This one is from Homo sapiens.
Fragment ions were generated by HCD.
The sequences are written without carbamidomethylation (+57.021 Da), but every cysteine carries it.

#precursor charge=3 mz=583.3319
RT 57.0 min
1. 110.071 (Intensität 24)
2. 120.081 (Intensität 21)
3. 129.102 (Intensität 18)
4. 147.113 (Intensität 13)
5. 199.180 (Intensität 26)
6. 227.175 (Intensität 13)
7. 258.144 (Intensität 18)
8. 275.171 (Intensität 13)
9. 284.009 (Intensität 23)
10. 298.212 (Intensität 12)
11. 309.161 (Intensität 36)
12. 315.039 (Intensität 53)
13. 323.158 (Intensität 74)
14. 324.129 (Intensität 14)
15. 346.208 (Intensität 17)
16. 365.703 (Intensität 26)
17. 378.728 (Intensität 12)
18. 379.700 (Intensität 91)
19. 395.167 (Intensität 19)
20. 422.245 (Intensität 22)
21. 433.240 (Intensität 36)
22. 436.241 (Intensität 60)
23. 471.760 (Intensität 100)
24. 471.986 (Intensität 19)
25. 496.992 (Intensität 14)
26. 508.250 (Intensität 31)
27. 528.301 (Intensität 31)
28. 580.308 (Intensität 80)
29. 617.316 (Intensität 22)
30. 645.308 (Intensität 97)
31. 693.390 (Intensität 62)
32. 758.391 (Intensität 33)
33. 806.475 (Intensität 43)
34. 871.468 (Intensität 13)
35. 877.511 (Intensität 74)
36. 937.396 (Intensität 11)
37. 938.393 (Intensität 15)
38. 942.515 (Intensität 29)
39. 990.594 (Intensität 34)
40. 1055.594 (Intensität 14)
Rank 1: DAHALHLLALLFSAQK
Est. probability: 99%
Theoretical neutral mass: 1746.9781 Da; Precursor mass error: -2.4 ppm; Share of listed intensity explained: 83%; Bonds covered: 13 of 15; Precursor neutral mass: 1746.974 Da; Stretches of unproven order: D1-H3
Peak identities:
- imm. H, 110.071
- imm. F, 120.081
- y1-H2O, 129.102
- y1, 147.113
- internal LL-CO, 199.180
- internal LL, 227.175
- y2-NH3, 258.144
- y2, 275.171
- internal LLA, 298.212
- b6++, 323.158
- b3, 324.129
- y3, 346.208
- b7++, 379.700
- b4, 395.167
- y4, 433.240
- b8++, 436.241
- b9++, 471.760
- b5, 508.250
- b10++, 528.301
- y5, 580.308
- a6, 617.316
- b6, 645.308
- y6, 693.390
- b7, 758.391
- y7, 806.475
- b8, 871.468
- y8, 877.511
- b9, 942.515
- y9, 990.594
- b10, 1055.594